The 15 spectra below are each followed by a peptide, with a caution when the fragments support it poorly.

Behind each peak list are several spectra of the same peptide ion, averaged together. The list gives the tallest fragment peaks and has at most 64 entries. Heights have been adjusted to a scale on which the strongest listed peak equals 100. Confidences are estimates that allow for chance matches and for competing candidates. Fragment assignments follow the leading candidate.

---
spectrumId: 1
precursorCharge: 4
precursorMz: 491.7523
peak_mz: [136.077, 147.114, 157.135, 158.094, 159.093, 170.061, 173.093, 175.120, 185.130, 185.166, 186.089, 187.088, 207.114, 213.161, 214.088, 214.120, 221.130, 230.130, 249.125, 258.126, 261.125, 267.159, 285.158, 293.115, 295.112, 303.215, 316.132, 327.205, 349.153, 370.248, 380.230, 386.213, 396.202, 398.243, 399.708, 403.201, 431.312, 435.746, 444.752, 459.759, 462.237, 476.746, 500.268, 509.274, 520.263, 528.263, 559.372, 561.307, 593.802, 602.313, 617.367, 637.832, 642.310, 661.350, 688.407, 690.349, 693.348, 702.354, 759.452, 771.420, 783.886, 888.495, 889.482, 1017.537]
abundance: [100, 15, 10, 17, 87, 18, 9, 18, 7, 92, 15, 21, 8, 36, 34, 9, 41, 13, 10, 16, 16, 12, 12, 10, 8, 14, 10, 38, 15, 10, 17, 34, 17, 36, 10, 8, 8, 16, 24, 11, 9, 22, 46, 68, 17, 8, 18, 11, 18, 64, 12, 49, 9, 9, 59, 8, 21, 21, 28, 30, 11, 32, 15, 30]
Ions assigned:
mz,ion
136.077,Imm-Y
185.166,a2
159.093,Imm-W
509.274,y8(2+)
602.313,y9(2+)
637.832,y10(2+)
500.268,y8-H2O(2+)
327.205,b3
213.161,b2
398.243,b4
888.495,y7
1017.537,y8
759.452,y6
444.752,y7(2+)
702.354,y11(2+)
693.348,y11-H2O(2+)
559.372,y4
593.802,y9-NH3(2+)
158.094,int. NA-CO
380.230,y6(2+)
258.126,int. AW
435.746,y7-H2O(2+)
349.153,int. NAY
147.114,y1
186.089,int. NA
303.215,y2
230.130,int. AW-CO
285.158,int. VNA
783.886,y12(2+)
561.307,b5
293.115,int. YE
316.132,int. WE
370.248,a4
214.120,int. VN
690.349,b6
431.312,y3
What it could be:
1. IVNAYEAWEEAEQKRK (confidence 99%)
Mods: none; Matched intensity: 68%; Bonds covered: 13 of 15; Stretches of unproven order: I1-V2, A11-E12

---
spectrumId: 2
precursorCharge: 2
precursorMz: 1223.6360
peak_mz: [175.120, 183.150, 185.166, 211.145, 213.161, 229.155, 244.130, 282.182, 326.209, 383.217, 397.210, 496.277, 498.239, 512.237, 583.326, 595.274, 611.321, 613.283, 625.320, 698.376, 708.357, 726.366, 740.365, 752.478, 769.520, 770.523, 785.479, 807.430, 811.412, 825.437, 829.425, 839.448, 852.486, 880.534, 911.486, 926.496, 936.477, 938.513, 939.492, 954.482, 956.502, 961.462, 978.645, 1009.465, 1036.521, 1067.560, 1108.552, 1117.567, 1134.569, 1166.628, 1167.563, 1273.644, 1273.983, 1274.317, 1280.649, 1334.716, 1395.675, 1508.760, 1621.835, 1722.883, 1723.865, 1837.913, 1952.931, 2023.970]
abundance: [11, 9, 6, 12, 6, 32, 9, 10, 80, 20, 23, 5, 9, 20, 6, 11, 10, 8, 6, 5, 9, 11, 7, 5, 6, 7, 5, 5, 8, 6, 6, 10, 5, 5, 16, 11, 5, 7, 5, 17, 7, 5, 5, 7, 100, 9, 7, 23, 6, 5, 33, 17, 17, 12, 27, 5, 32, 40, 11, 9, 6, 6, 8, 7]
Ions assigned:
mz,ion
1036.521,y9
1508.760,y13
1167.563,y10
1395.675,y12
1280.649,y11
397.210,int. PLAD
1117.567,y20(2+)
383.217,y3
512.237,int. PLADD
211.145,int. PL
175.120,y1
1621.835,y14
282.182,int. PLA
611.321,y5
1722.883,y15
498.239,y4
183.150,int. PL-CO
1952.931,y17
613.283,int. PLADDT
811.412,y7
938.513,b9
1108.552,y20-H2O(2+)
2023.970,y18
740.365,y6
185.166,a2
213.161,b2
1723.865,y15 isotope
825.437,b8
1837.913,y16
1166.628,b11
807.430,b8-H2O
What it could be:
1. IVPLADDTILDLMPQAEIDAHR (confidence 99%)
Mods: none; Matched intensity: 57%; Bonds covered: 17 of 21; Stretches of unproven order: I1-V2, P3-L4, P14-Q15, A20-H21

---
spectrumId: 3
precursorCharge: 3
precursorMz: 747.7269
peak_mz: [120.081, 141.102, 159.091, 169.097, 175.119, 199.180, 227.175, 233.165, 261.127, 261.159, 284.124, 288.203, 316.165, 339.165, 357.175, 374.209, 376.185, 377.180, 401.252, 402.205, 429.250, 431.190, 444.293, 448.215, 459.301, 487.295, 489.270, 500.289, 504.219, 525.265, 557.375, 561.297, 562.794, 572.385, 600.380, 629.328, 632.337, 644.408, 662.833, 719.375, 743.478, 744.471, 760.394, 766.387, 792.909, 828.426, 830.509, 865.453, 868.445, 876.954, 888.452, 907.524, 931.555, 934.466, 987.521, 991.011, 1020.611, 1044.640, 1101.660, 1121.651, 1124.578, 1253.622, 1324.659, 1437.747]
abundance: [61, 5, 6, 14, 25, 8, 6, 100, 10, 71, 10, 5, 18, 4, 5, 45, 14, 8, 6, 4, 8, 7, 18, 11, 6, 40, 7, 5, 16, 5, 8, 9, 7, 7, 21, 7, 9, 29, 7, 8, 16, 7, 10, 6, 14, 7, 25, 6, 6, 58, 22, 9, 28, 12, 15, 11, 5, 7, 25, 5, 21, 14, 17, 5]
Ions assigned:
mz,ion
233.165,a2
261.159,b2
120.081,Imm-F
876.954,y16(2+)
175.119,y1
888.452,y8
1124.578,y10
316.165,int. PAF
1324.659,y12
987.521,y9
376.185,int. FLD
169.097,int. PA
792.909,y14(2+)
1253.622,y11
934.466,y17(2+)
991.011,y18(2+)
448.215,y4
760.394,y7
284.124,int. DPA
561.297,y5
632.337,y6
719.375,y13(2+)
429.250,int. PAFL
377.180,y3
562.794,y10(2+)
662.833,y12(2+)
431.190,y4-NH3
629.328,int. PAFLAE
828.426,y15(2+)
489.270,b4
868.445,y16-NH3(2+)
141.102,int. PA-CO
500.289,int. PAFLA
1437.747,y13
What it could be:
1. IFLDPAFLAEHVQQALASDR (confidence 99%)
Mods: none; Matched intensity: 62%; Bonds covered: 17 of 19; Stretches of unproven order: I1-F2, S18-D19

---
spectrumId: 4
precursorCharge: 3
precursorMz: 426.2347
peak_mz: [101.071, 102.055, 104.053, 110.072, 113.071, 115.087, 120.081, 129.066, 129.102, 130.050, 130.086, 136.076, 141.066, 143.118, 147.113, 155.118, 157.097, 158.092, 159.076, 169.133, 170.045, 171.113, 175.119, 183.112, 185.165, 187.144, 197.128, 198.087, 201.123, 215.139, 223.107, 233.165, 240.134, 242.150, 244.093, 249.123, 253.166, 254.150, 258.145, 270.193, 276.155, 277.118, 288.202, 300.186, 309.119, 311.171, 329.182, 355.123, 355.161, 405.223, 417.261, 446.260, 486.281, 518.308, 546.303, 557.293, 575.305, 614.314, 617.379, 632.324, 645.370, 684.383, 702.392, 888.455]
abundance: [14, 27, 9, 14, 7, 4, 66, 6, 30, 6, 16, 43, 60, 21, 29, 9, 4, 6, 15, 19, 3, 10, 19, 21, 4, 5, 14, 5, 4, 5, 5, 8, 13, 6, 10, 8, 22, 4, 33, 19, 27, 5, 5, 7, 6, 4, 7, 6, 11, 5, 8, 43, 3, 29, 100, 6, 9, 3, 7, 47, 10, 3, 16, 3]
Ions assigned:
mz,ion
546.303,b4
120.081,Imm-F
632.324,y6
446.260,y4
258.145,y2-H2O
129.102,y1-H2O
147.113,y1
518.308,a4
276.155,y2
102.055,Imm-E
253.166,b2-NH3
143.118,int. GI-CO
270.193,b2
702.392,b6
130.086,y1-NH3
171.113,int. GI
645.370,b5
244.093,int. GEG
575.305,y5
249.123,int. FE-CO
417.261,b3
617.379,a5
557.293,y5-H2O
277.118,int. FE
157.097,int. VG
614.314,y6-H2O
888.455,b8
684.383,b6-H2O
What it could be:
1. IRFEVGEGIEK (confidence 99%)
Mods: none; Matched intensity: 62%; Bonds covered: 9 of 10; Stretches of unproven order: I1-R2

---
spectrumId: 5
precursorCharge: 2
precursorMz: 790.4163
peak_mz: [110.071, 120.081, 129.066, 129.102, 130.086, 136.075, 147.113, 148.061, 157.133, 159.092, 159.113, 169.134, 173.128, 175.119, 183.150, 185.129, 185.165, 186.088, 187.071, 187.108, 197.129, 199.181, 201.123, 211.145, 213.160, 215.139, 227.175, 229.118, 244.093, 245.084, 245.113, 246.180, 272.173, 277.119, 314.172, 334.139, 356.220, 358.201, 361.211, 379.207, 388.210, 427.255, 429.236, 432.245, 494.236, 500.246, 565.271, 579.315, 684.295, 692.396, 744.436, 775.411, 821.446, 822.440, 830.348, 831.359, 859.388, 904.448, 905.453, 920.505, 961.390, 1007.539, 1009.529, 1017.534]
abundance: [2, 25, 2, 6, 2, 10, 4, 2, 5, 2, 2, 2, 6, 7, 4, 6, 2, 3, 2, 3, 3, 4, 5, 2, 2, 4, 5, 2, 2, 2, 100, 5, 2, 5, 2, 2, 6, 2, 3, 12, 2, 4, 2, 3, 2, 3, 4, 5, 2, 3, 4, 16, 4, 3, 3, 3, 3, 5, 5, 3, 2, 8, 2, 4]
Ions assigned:
mz,ion
245.113,y2
120.081,Imm-F
136.075,Imm-Y
356.220,b3
185.129,int. LA
157.133,int. LA-CO
201.123,int. LD-CO
227.175,b2
744.436,b7
199.181,a2
183.150,int. IP-CO
427.255,int. LELA
211.145,int. IP
129.066,int. AG
314.172,int. ELA
148.061,y1
229.118,int. LD
358.201,y3
What it could be:
1. ILELAGFLDSYIPE (confidence 90%)
Mods: none; Matched intensity: 53%; Bonds covered: 6 of 13; Stretches of unproven order: L4-F7, L8-Y11

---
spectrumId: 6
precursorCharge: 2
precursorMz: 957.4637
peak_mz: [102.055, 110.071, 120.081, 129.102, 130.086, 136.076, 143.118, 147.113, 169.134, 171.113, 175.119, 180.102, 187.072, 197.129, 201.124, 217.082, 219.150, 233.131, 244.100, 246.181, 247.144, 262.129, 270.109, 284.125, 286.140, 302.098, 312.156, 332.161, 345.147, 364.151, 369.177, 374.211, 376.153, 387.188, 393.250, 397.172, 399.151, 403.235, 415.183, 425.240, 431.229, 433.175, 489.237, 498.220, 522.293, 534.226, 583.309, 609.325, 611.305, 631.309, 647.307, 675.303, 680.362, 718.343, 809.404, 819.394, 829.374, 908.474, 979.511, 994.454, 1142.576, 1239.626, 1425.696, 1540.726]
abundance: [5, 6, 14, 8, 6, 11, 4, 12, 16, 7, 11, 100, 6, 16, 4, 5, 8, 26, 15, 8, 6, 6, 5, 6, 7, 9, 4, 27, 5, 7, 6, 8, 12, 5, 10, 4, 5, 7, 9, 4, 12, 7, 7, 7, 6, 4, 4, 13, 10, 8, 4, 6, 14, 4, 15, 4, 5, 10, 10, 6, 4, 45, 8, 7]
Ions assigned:
mz,ion
1239.626,y11
332.161,int. PYA
233.131,a2
197.129,b2-CH4SO
809.404,y7
680.362,y6
120.081,Imm-F
609.325,y5
431.229,int. PYAV
147.113,y1
376.153,int. M[Oxidation]LD
136.076,Imm-Y
979.511,y9
611.305,b6-CH4SO
908.474,y8
393.250,y3
302.098,int. DGE
415.183,int. LDGE
129.102,y1-H2O
631.309,int. PYAVEA
1425.696,y13
374.211,b3
246.181,y2
286.140,int. LDG
433.175,int. M[Oxidation]LDG
489.237,b4
1540.726,y14
364.151,int. SEF
130.086,y1-NH3
522.293,y4
284.125,int. GEP
675.303,b6
387.188,int. VEAS
102.055,Imm-E
399.151,int. DGEP
425.240,b4-CH4SO
1142.576,y10
647.307,a6
What it could be:
1. IM[Oxidation]LDGEPYAVEASEFVK (confidence 99%)
Mods: oxidation on M2; Matched intensity: 61%; Bonds covered: 13 of 16; Stretches of unproven order: I1-L3, G5-E6

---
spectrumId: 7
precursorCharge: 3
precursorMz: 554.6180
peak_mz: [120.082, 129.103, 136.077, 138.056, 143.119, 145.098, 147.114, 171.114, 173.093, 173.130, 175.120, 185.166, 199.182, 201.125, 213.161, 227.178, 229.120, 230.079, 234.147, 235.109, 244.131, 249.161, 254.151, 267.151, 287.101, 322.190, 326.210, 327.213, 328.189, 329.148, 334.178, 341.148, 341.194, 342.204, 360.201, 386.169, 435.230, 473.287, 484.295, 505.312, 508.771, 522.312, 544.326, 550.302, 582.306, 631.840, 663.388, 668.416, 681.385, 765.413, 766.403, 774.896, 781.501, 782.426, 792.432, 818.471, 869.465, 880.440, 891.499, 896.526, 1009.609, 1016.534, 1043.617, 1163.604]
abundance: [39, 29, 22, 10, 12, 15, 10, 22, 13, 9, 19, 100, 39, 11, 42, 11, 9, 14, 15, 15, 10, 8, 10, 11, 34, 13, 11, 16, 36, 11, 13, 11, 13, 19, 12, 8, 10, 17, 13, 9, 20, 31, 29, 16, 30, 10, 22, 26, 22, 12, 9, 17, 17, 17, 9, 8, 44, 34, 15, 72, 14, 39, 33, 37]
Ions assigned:
mz,ion
869.465,y8
1016.534,y9
120.082,Imm-F
1163.604,y10
287.101,int. GND
582.306,y10(2+)
544.326,y5
681.385,y6
171.114,b2
508.771,y9(2+)
175.120,y1
473.287,y4
782.426,y7
322.190,int. HAL
341.194,y6(2+)
360.201,y3
143.119,a2
765.413,y7-NH3
329.148,int. NDV
631.840,y11(2+)
386.169,int. GNDV
What it could be:
1. IGNDVFFSTHALANR (confidence 99%)
Mods: none; Matched intensity: 35%; Bonds covered: 11 of 14; Stretches of unproven order: I1-G2, N3-D4, A13-N14

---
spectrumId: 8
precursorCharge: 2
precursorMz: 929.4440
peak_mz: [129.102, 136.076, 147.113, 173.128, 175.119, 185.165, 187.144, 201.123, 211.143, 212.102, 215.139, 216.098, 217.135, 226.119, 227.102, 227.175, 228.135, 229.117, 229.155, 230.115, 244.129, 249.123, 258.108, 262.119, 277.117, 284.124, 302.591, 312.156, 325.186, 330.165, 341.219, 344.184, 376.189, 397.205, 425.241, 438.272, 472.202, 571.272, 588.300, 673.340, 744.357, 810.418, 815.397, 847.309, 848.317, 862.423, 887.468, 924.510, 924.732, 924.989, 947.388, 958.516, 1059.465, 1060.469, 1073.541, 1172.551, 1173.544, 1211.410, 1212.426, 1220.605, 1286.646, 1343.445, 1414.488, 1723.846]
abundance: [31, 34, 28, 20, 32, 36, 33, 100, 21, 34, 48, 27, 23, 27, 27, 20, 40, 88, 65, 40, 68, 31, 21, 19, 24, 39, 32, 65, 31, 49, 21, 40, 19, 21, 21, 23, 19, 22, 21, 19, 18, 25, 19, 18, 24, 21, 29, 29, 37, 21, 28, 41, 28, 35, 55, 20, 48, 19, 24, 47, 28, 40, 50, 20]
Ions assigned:
mz,ion
201.123,a2
229.117,b2
1073.541,y9
1220.605,y10
958.516,y8
175.119,y1
887.468,y7
815.397,y13(2+)
376.189,b3
What it could be:
1. IDFN[Deamidated]FFDAHDLFISR (confidence 99%)
Mods: deamidation on N4; Matched intensity: 20%; Bonds covered: 7 of 14; Stretches of unproven order: I1-D2, N4-F5, H9-S14

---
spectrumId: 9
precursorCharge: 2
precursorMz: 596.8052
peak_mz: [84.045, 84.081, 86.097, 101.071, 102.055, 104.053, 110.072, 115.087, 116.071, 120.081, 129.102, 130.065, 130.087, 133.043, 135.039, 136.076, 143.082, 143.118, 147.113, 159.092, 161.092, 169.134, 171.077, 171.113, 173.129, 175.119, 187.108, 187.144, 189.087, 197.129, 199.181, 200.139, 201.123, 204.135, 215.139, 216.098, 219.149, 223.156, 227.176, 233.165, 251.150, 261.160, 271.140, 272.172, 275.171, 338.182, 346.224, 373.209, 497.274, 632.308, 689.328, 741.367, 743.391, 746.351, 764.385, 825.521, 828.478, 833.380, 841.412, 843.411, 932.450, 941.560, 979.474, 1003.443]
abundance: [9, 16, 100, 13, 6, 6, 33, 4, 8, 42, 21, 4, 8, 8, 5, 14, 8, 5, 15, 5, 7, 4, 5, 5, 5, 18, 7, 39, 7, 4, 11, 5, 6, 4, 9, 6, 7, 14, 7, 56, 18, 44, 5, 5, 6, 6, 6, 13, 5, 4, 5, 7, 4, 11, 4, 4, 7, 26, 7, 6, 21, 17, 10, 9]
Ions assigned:
mz,ion
86.097,Imm-L/I
233.165,a2
261.160,b2
120.081,Imm-F
833.380,y9
932.450,y10
129.102,y1-H2O
84.081,Imm-K-NH3
147.113,y1
746.351,y8
84.045,Imm-E-H2O
130.087,y1-NH3
187.108,y2-NH3
275.171,y3
102.055,Imm-E
104.053,Imm-M
689.328,y7
632.308,y6
204.135,y2
What it could be:
1. IFVSGGPMEAGK (confidence 99%)
Mods: none; Matched intensity: 50%; Bonds covered: 8 of 11; Stretches of unproven order: I1-F2, P7-E9

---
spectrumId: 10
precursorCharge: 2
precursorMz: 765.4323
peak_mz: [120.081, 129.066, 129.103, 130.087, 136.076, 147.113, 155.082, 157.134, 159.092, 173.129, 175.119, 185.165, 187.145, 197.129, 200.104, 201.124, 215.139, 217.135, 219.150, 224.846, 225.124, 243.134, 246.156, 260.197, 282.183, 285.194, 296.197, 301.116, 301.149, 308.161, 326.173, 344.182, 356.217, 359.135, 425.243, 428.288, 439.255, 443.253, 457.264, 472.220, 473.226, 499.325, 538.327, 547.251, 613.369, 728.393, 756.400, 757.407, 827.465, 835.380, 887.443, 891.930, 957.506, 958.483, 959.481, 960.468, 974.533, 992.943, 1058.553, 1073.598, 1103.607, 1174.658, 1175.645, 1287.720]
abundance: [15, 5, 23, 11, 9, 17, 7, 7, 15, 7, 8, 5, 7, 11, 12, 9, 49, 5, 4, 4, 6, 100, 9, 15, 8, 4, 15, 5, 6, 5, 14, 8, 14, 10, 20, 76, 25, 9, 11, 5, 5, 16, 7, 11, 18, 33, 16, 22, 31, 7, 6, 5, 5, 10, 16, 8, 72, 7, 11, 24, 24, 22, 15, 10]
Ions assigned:
mz,ion
243.134,b2
428.288,y4
974.533,y9
215.139,a2
728.393,y7
827.465,y8
439.255,b4-H2O
1073.598,y10
129.103,y1-H2O
1174.658,y11
613.369,y6
147.113,y1
499.325,y5
260.197,y2
120.081,Imm-F
1175.645,y11 isotope
326.173,int. ELT-H2O
356.217,b3
457.264,b4
130.087,y1-NH3
1287.720,y12
443.253,int. ELTV
201.124,int. TV
282.183,int. PAI
344.182,int. ELT
538.327,b5-H2O
173.129,int. TV-CO
225.124,b2-H2O
301.116,int. DNA
957.506,y9-NH3
What it could be:
1. IELTVFVDNAPAIK (confidence 99%)
Mods: none; Matched intensity: 68%; Bonds covered: 11 of 13; Stretches of unproven order: I1-E2, P11-A12

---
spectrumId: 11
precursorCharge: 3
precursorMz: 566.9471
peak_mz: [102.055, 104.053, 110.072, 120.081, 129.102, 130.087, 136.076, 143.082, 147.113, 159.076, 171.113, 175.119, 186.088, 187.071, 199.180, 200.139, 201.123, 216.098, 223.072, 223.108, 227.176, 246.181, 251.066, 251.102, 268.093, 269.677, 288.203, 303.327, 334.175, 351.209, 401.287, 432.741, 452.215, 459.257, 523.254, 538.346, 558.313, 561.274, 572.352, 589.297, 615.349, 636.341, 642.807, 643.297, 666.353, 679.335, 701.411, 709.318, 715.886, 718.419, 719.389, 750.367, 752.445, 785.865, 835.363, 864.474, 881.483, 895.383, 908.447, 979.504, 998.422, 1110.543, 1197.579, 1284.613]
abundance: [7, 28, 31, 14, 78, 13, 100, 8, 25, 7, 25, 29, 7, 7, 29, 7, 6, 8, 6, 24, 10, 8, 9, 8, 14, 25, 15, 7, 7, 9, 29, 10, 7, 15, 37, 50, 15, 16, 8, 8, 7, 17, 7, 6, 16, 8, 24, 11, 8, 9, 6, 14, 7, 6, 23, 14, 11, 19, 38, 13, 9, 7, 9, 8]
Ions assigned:
mz,ion
136.076,Imm-Y
538.346,y4
110.072,Imm-H
401.287,y3
199.180,int. LL-CO
175.119,y1
104.053,Imm-M
269.677,y4(2+)
701.411,y5
835.363,b8
561.274,p-NH3(3+)
288.203,y2
864.474,y6
979.504,y7
432.741,y6(2+)
227.176,int. LL
1197.579,y9
351.209,y5(2+)
998.422,b9
589.297,b6
1284.613,y10
216.098,int. NT
200.139,b2
186.088,int. AN
1110.543,y8
642.807,y10(2+)
785.865,y13(2+)
643.297,y10(2+) isotope
What it could be:
1. KANTSSMDYYHLLR (confidence 99%)
Mods: none; Matched intensity: 51%; Bonds covered: 12 of 13; Stretches of unproven order: N3-T4

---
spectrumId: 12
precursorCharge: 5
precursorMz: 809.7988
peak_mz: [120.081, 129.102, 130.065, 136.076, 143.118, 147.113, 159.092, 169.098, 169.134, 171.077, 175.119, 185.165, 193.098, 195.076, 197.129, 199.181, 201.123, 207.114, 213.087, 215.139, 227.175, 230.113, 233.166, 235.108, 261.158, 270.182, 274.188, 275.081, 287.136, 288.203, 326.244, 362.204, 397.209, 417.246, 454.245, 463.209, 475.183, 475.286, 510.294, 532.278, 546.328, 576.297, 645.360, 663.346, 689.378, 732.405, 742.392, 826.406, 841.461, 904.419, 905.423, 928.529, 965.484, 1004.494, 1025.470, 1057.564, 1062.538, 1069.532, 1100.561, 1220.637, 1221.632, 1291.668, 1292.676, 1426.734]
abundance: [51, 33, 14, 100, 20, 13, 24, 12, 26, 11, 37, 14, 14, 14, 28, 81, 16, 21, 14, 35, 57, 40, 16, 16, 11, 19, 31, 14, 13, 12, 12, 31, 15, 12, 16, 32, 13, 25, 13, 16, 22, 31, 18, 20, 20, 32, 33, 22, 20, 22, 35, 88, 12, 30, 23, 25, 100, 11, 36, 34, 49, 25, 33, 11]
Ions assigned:
mz,ion
1062.538,y8
199.181,a2
227.175,b2
120.081,Imm-F
175.119,y1
742.392,b8
463.209,y3
576.297,y4
826.406,y13-H2O(2+)
689.378,y5
841.461,b9
275.081,int. C[Carbamidomethyl]GG
965.484,y7
326.244,b3
1426.734,y11
What it could be:
1. IIVAC[Carbamidomethyl]GGAVATSTMAAEEIKELC[Carbamidomethyl]QN[Deamidated]HNIPFELIQC[Carbamidomethyl]R (confidence 80%)
2. IIVAC[Carbamidomethyl]GGAVATSTMAAEEIKELC[Carbamidomethyl]QNHN[Deamidated]IPFELIQC[Carbamidomethyl]R (confidence 5%)

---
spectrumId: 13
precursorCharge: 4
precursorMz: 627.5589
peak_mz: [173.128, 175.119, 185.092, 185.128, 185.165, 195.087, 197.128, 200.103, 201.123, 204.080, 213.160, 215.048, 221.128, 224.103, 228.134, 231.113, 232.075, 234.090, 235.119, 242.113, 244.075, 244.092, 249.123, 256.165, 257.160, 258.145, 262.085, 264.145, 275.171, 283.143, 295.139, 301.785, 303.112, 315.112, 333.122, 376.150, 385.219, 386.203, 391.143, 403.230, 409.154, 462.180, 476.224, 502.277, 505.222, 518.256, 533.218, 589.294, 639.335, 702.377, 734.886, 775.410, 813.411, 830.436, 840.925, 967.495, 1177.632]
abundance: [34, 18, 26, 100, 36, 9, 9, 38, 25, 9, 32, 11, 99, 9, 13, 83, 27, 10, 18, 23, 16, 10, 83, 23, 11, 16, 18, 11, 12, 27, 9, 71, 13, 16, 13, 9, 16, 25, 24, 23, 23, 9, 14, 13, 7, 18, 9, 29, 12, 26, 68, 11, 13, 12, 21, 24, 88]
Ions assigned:
mz,ion
185.128,b2
1177.632,y10
734.886,y13(2+)
589.294,y5
702.377,y6
386.203,y3-NH3
391.143,int. C[Carbamidomethyl]TF-H2O
967.495,y8
256.165,b3
403.230,y3
409.154,int. C[Carbamidomethyl]TF
840.925,y15(2+)
518.256,y4
385.219,y3-H2O
315.112,int. AC[Carbamidomethyl]T-H2O
258.145,y2-NH3
333.122,int. AC[Carbamidomethyl]T
502.277,int. PGHPI
303.112,int. AAC[Carbamidomethyl]
813.411,y7-NH3
830.436,y7
639.335,int. PGHPIH
275.171,y2
257.160,y2-H2O
376.150,int. YPD
What it could be:
1. IAAC[Carbamidomethyl]TFYPDPGHPIHQLADQQK (confidence 99%)
Mods: carbamidomethylation on C4; Matched intensity: 44%; Bonds covered: 12 of 21; Stretches of unproven order: I1-A2, C4-Y7, P8-D9, P10-H12, P13-I14, Q21-K22

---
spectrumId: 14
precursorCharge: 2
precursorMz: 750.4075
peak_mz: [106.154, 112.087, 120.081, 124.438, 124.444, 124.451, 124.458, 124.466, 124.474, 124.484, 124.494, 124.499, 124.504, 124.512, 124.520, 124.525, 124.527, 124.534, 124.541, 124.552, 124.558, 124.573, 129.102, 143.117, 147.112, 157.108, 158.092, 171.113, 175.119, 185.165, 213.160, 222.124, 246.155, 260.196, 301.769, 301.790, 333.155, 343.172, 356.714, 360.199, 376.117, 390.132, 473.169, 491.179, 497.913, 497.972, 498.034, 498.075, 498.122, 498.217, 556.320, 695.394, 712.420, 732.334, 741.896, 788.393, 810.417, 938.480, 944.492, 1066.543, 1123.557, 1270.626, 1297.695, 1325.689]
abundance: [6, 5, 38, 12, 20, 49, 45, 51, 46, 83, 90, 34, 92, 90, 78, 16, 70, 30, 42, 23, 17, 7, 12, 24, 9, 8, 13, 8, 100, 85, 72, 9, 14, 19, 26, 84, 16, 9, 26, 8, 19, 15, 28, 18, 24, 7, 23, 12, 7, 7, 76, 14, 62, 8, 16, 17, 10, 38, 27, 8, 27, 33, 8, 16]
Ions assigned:
mz,ion
175.119,y1
185.165,a2
556.320,y5
213.160,b2
712.420,y6
938.480,y9-NH3
120.081,Imm-F
1270.626,y12-NH3
944.492,b9
788.393,b8
1325.689,b13
741.896,p-NH3(2+)
333.155,int. FGQ
246.155,y2
695.394,y6-NH3
158.092,y1-NH3
810.417,y7-NH3
343.172,y3-NH3
1297.695,a13
157.108,y1-H2O
1066.543,y10-NH3
360.199,y3
112.087,Imm-R-NH3
What it could be:
1. IVFGQGADRPVNAR (confidence 90%)
Mods: none; Matched intensity: 34%; Bonds covered: 6 of 13; Stretches of unproven order: I1-V2, F3-D8, P10-V11

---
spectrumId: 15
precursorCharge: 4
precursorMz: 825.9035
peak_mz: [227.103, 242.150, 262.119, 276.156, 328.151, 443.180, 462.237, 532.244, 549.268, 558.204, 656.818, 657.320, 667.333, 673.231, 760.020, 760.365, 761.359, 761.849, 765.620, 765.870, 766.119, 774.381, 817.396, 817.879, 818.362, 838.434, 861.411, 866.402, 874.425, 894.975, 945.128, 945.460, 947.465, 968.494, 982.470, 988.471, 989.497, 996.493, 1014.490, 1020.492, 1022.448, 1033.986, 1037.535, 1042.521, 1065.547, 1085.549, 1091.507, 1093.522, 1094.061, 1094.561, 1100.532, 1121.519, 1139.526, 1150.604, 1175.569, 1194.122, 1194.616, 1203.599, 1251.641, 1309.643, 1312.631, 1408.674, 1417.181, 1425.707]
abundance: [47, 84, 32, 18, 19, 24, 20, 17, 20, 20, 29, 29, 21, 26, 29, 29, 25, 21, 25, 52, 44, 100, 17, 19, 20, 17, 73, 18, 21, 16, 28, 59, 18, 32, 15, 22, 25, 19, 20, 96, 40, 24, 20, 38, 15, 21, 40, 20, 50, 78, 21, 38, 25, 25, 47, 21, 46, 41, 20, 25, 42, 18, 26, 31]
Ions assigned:
mz,ion
1020.492,y27(3+)
242.150,b2
1094.561,y19(2+) isotope
861.411,y7
945.460,y25(3+) isotope
765.870,y27(4+) isotope
1094.061,y19(2+)
227.103,int. PE
1175.569,y10
1194.616,y21(2+) isotope
766.119,y27(4+) 2nd isotope
1312.631,y11
1425.707,y12
657.320,y11(2+) isotope
656.818,y11(2+)
945.128,y25(3+)
673.231,int. PETDDD
1417.181,y25(2+)
989.497,y8
765.620,y27(4+)
1150.604,y20(2+)
443.180,int. PETD
1085.549,y19-NH3(2+)
1194.122,y21(2+)
1100.532,y9-H2O
558.204,int. PETDD
1251.641,y22(2+)
549.268,y4
462.237,y3
328.151,int. PET
276.156,y2
1408.674,y12-NH3
838.434,y14(2+)
532.244,y4-NH3
894.975,y15(2+)
1065.547,y18(2+)
What it could be:
1. IQPETDDDSIGGHFLHLLHGEKPSQSWEK (confidence 99%)
Mods: none; Matched intensity: 61%; Bonds covered: 17 of 28; Stretches of unproven order: I1-Q2, P3-E4, T5-D7, G12-F14, H16-L17, G20-E21, P23-Q25, E28-K29

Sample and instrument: The sample comes from Escherichia coli. Peptide fragmentation: HCD.